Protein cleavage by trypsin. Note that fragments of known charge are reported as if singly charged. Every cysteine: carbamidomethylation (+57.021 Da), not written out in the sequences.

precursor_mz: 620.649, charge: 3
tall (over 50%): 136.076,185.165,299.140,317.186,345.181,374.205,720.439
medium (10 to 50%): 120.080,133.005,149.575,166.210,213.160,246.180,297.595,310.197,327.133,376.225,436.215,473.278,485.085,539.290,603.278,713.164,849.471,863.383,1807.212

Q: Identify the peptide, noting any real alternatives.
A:
1. VIYYIDDEETPYLVK - 99%

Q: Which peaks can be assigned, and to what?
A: immonium Y at 136.076; a(2) at 185.165; b(2) at 213.160; y(2) at 246.180; y(5)^2+ at 310.197; b(3) at 376.225; internal PYLV at 473.278; b(4) at 539.290; y(6) at 720.439; y(7) at 849.471

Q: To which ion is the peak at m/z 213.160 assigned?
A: The signal at m/z 213.160 corresponds to b(2), namely the first 2 residues (VI), charge 1+.

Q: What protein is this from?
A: Segment polarity protein dishevelled homolog DVL-3 isoform X1 (LOC118278600, A0A9R0E586, Spodoptera frugiperda), residues 6 to 20; number of other genes with the same peptide: 3.

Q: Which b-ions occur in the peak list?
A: b2, b3 and b4.